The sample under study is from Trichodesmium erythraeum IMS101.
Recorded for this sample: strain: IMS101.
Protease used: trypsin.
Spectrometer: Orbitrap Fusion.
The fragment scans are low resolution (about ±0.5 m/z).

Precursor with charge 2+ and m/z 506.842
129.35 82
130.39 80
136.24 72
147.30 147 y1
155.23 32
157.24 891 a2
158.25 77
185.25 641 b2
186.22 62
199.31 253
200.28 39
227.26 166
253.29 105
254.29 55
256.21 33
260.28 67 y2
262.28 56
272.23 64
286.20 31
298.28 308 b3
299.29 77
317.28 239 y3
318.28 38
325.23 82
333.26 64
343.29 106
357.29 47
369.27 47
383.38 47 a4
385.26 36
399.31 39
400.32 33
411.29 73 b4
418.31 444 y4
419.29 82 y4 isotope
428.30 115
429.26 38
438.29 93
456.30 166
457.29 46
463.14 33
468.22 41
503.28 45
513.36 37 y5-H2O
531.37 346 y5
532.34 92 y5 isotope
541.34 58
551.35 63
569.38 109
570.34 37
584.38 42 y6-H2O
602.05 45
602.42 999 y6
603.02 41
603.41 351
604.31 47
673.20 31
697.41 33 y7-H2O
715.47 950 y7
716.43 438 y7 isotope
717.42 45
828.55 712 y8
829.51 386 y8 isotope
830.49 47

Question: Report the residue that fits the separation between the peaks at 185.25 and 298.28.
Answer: The two peaks differ by 113.03; this matches leucine or isoleucine (L/I), residue mass 113.08.

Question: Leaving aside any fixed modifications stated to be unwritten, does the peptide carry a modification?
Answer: No, none.

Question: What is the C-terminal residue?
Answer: K (lysine).

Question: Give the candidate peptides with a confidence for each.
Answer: ALLLALTGLK
Estimated probability: 99%

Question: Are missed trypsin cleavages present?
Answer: Zero.

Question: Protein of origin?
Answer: O-methyltransferase, family 2 (Tery_3121, Q10ZS1), residues 83 to 92.

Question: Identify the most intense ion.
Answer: m/z 602.42: y6, the last 6 residues (ALTGLK), charge 1+.

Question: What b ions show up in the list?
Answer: b2, b3 and b4.